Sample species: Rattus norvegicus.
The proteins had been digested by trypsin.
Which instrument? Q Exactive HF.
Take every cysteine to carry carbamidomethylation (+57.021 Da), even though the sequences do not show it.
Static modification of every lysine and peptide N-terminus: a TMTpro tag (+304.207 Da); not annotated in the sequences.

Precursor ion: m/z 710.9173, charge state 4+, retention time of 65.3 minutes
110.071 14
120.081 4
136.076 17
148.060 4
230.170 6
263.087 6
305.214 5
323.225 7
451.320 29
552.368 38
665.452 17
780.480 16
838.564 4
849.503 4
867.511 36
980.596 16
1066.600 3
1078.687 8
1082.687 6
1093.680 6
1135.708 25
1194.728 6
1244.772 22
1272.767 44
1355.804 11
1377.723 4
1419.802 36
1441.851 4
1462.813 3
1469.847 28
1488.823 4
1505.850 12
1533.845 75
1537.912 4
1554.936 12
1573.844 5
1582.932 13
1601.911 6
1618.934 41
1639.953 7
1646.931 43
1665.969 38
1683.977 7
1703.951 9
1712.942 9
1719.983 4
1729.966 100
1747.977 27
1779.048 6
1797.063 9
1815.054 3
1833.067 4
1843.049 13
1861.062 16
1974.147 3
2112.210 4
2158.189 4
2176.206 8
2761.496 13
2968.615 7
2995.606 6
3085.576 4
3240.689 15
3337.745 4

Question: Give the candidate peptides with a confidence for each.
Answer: KNGGLGHM(+15.99)NITLLSDLTK
Conf.: 99%

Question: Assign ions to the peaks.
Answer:
b(11)-H2O: 1729.966
b(9): 1533.845
b(7): 1272.767
b(10): 1646.931
a(10): 1618.934
y(2): 552.368
y(5): 867.511
b(8): 1419.802
y(1): 451.320
b(9)-CH4SO: 1469.847
b(11): 1747.977
b(6): 1135.708
a(7): 1244.772
y(3): 665.452
y(4): 780.480
b(12): 1861.062
y(6): 980.596
immonium H: 110.071
b(10)-CH4SO: 1582.932
b(12)-H2O: 1843.049
a(9): 1505.850
b(8)-CH4SO: 1355.804
b(12)-CH4SO: 1797.063
b(5): 1078.687
b(15): 2176.206
b(11)-CH4SO: 1683.977
y(8): 1194.728
y(7): 1093.680
tag ion: 305.214
b(15)-CH4SO: 2112.210
a(11): 1719.983
b(15)-H2O: 2158.189
a(12): 1833.067
y(5)-H2O: 849.503
b(13): 1974.147